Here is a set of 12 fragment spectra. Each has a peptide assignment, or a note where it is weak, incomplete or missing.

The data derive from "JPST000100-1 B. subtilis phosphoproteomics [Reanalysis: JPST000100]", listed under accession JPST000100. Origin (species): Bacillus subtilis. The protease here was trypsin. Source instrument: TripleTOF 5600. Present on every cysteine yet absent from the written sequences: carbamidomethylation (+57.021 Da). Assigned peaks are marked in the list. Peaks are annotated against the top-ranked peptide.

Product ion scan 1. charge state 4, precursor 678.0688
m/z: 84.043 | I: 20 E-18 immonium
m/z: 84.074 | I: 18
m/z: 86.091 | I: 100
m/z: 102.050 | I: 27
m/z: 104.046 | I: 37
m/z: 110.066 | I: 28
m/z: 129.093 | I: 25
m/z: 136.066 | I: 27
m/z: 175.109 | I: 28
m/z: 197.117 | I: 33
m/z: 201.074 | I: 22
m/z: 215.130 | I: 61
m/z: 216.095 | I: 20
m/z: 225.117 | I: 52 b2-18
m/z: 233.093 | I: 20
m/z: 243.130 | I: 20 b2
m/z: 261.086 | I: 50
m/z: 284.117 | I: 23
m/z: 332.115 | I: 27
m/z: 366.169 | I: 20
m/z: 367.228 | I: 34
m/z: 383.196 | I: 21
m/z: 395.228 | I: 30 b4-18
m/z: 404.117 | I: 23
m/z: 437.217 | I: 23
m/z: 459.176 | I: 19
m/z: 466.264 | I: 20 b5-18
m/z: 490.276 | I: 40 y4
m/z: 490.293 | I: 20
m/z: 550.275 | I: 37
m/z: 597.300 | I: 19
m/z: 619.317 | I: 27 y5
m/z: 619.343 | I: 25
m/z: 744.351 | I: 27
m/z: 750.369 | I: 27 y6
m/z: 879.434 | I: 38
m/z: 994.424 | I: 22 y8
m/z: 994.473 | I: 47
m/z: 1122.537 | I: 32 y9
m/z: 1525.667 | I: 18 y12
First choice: ELGIAANAMEALCDQKDEMEMIAR [high]
Modified residues: only the fixed ones | Order not fixed by the main ion series: E1-L2, G3-L12, C13-Q15, D17-E18, M21-R24

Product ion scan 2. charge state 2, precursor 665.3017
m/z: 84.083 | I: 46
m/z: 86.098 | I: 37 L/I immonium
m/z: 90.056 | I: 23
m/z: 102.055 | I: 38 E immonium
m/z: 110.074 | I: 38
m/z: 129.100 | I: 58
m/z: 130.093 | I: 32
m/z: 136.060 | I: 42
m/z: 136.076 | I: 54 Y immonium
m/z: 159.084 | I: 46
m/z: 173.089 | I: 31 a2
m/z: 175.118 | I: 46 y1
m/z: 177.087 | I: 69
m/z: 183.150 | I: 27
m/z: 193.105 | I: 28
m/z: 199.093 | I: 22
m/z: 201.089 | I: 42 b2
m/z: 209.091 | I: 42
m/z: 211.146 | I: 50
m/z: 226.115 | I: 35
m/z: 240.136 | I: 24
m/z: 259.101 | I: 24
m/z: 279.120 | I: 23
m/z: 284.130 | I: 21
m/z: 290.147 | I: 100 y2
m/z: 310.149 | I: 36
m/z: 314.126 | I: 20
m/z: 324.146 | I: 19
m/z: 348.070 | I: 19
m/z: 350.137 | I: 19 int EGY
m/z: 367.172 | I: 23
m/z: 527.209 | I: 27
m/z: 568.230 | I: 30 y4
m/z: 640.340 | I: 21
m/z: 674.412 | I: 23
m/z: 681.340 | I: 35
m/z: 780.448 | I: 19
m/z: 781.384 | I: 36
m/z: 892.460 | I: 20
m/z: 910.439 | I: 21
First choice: AEGYEVLYDDR [high]
Modified residues: none | Order not fixed by the main ion series: A1-E2, G3-L7, Y8-D9

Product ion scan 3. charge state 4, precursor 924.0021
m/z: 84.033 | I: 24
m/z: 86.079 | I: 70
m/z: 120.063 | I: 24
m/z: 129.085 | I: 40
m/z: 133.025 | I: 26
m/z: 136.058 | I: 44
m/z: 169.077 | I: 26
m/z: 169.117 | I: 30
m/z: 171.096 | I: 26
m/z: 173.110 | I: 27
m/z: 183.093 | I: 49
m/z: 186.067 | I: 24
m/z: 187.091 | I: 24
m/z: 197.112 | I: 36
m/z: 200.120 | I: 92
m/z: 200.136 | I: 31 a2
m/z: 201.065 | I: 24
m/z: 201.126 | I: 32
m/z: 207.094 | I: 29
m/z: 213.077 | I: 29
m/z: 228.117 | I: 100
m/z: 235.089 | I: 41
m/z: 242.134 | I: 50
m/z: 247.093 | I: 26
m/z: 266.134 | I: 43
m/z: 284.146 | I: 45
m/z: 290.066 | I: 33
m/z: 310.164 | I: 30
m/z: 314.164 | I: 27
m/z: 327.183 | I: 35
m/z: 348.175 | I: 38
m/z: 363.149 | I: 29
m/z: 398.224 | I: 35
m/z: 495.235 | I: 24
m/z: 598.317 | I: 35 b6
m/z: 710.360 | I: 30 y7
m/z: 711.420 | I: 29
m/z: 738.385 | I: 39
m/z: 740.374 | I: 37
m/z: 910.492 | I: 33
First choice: NIVAAELADSCEVQLAYAIGVAQPVSISINTFGSGK [low]

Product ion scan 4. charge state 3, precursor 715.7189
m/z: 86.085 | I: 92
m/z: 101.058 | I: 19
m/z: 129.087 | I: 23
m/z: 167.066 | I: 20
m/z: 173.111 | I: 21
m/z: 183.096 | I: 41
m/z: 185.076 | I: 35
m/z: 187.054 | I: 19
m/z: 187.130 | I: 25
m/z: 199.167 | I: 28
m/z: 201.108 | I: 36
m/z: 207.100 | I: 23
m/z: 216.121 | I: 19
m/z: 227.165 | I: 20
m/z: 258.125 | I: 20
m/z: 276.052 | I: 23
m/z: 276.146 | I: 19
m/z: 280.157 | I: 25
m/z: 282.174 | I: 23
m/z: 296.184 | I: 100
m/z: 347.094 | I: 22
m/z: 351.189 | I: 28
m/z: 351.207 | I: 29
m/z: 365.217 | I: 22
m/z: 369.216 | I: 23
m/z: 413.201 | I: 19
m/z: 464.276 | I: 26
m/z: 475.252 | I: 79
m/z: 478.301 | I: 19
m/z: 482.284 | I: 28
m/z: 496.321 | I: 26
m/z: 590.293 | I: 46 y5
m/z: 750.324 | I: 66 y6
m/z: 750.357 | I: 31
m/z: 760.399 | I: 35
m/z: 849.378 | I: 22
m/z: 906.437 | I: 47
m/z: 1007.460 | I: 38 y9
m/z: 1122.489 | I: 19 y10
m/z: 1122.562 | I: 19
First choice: VTIISVIPSIDTGVCDAQTR [high]
Modified residues: only the fixed ones | Order not fixed by the main ion series: V1-I10, T12-V14, D16-R20

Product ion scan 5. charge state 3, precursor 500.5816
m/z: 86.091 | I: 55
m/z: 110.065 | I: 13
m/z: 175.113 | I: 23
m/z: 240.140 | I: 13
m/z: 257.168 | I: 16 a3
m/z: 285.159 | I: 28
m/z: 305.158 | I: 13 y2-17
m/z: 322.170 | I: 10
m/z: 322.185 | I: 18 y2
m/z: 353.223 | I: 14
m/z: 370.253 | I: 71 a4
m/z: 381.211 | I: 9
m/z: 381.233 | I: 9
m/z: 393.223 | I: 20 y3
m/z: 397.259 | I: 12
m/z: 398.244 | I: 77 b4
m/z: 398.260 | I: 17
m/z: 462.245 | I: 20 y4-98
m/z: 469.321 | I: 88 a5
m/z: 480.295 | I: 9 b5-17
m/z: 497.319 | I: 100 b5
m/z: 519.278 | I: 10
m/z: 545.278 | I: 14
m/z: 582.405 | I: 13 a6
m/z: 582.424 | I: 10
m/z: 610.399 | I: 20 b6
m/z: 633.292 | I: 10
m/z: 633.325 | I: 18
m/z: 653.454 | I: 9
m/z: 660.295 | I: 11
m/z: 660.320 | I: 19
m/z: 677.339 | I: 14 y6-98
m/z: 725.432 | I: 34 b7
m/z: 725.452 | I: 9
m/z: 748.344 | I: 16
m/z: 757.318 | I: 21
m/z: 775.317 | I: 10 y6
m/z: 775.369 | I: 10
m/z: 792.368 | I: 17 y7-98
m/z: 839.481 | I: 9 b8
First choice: RGAIVIDNTS(ph)AFR [high] / RGAIVIDNT(ph)SAFR [very low]
Localization is not certain.
Modified residues: phosphorylation on S10 | Order not fixed by the main ion series: R1-I4, T9-S10, F12-R13

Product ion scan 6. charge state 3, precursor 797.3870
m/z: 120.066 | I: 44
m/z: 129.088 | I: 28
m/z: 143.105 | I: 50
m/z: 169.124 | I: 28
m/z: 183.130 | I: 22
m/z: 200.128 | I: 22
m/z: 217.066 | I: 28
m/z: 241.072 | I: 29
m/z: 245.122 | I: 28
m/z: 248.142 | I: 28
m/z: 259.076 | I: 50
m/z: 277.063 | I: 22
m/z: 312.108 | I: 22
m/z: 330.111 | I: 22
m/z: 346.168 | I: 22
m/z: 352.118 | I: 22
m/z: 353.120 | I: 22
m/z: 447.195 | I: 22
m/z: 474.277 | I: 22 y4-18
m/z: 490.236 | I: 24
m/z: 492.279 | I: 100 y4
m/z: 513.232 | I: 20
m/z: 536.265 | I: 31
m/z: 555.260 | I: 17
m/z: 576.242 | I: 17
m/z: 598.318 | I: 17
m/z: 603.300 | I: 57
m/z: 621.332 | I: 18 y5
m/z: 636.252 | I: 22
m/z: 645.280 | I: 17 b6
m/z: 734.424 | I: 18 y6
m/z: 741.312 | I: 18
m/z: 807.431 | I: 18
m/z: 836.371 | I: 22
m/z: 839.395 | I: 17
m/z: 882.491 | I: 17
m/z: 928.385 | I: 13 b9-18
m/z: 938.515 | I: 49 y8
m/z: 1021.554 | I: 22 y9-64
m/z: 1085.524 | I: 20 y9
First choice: GISEEEATEM(ox)IVM(ox)GFIEPFTK [high]
Modified residues: oxidation on M10 and oxidation on M13 | Order not fixed by the main ion series: G1-E6, A7-V12, G14-F15, P18-K21

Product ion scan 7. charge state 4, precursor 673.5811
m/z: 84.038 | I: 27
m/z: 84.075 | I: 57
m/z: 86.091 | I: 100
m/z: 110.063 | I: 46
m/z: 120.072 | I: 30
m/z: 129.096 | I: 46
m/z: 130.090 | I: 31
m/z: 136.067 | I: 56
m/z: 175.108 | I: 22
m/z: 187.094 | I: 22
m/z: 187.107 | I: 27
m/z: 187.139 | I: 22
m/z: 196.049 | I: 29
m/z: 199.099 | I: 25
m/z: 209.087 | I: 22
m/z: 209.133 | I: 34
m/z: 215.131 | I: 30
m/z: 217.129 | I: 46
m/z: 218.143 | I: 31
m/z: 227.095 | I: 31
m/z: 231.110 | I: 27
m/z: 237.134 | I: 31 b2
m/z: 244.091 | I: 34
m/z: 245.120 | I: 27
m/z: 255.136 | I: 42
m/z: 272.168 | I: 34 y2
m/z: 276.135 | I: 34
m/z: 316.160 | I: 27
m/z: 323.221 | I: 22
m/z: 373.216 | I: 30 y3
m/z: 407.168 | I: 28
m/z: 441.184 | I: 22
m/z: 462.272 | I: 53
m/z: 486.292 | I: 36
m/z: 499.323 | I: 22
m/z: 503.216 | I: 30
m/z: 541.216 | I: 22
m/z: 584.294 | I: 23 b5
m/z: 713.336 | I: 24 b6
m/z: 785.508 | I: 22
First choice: HVSPYEAPEFEYQDVDVSLITPR [low]

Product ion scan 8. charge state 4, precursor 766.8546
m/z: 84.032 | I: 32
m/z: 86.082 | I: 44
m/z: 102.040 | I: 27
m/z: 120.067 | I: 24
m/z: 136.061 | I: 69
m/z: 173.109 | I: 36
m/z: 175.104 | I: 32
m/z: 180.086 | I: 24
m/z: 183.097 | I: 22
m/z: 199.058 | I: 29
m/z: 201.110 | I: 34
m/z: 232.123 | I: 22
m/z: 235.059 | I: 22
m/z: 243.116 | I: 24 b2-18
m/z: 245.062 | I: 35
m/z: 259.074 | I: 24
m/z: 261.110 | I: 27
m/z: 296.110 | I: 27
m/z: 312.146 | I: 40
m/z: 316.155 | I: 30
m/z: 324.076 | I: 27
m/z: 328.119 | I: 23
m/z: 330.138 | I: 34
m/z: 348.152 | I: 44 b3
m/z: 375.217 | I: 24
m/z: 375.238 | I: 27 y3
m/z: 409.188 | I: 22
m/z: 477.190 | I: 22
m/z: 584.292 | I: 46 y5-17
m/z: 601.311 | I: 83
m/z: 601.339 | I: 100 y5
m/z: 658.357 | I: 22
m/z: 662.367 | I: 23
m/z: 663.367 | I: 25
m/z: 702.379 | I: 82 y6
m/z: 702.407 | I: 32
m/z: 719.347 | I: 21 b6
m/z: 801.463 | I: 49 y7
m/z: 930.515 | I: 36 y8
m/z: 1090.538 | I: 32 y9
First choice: IM(ox)SLEESLEYLNEDEYCEVTPESIR [low]

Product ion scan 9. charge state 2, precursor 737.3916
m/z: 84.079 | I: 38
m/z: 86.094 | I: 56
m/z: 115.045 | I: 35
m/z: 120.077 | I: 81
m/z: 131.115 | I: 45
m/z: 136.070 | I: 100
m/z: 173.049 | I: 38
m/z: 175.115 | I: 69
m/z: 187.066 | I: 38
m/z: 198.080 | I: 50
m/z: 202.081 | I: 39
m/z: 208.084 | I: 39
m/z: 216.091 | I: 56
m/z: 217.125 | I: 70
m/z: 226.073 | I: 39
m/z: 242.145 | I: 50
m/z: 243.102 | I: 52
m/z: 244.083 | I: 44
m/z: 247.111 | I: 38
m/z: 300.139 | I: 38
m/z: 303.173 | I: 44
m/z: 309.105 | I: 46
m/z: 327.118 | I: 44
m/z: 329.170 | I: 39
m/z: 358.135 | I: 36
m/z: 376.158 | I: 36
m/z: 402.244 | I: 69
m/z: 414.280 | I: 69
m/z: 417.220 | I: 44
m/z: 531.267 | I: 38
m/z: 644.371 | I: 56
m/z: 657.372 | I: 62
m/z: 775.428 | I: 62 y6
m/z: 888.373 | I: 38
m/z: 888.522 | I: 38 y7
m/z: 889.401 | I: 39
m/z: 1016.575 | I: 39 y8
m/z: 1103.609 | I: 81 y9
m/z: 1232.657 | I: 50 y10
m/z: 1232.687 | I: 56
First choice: LQESQLMLENLR [high]
Modified residues: none | Order not fixed by the main ion series: L1-Q2, M7-R12

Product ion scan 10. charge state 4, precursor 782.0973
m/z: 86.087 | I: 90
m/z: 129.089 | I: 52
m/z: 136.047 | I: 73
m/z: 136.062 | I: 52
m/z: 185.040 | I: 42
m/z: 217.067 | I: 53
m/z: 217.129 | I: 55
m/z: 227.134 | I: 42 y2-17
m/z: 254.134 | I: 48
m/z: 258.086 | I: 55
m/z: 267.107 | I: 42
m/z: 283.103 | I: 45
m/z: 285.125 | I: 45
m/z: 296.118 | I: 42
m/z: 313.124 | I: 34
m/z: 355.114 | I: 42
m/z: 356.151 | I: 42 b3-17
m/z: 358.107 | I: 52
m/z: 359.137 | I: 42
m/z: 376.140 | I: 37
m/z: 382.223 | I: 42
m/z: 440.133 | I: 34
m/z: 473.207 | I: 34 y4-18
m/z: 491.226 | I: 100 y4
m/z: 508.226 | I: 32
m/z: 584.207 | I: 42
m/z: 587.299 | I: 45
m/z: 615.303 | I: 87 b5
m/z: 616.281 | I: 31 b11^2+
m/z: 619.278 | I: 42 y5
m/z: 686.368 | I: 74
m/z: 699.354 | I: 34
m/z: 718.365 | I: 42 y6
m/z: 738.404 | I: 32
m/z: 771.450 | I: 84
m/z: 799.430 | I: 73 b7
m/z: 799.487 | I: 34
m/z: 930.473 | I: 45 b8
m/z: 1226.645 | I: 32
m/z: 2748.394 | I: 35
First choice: SERLEALMDEGGLADCGNSQNCVQSCPK [high]
Modified residues: only the fixed ones | Order not fixed by the main ion series: S1-E5, A6-L7, D9-G11, G12-C22, S25-K28

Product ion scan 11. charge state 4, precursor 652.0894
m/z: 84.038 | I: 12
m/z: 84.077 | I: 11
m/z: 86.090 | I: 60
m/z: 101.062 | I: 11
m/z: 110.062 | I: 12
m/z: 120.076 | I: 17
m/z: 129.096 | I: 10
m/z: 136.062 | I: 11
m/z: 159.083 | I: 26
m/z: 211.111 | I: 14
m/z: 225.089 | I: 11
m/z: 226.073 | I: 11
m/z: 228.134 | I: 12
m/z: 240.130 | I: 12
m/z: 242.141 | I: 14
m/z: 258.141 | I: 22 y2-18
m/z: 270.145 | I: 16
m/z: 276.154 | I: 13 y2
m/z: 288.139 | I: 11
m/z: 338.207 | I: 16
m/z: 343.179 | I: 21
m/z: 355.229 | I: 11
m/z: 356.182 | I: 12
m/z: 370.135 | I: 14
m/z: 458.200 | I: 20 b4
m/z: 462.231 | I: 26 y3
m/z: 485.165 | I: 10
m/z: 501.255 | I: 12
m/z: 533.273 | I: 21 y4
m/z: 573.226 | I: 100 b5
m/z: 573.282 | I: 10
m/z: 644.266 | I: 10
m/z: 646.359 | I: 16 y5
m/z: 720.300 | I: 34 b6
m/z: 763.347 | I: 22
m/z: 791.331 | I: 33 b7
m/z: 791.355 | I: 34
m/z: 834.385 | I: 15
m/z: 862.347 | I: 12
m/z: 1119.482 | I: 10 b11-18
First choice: ARDDDFAATSSLIQNLQLLAWEK [high]
Modified residues: none | Order not fixed by the main ion series: A1-D4, A8-L18, E22-K23

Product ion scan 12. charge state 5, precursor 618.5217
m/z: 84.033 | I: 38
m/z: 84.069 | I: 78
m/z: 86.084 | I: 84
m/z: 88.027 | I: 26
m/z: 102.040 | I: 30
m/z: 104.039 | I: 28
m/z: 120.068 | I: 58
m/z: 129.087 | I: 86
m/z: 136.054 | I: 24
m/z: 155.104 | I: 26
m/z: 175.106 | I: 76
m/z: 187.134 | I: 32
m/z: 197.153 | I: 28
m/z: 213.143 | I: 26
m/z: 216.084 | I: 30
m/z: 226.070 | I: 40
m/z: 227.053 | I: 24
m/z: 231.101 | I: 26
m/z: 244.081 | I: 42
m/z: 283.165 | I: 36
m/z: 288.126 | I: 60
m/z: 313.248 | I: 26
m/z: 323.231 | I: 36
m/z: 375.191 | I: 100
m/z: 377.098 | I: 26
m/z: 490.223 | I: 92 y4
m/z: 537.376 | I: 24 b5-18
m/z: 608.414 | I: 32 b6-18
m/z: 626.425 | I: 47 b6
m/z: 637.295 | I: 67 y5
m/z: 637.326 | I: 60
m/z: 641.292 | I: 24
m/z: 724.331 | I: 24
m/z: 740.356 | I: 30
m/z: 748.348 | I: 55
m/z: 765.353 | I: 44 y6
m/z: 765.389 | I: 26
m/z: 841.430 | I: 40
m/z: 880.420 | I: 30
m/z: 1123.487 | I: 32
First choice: KVILTAPGKNEDVTIVMGVNEDQFDAER [low]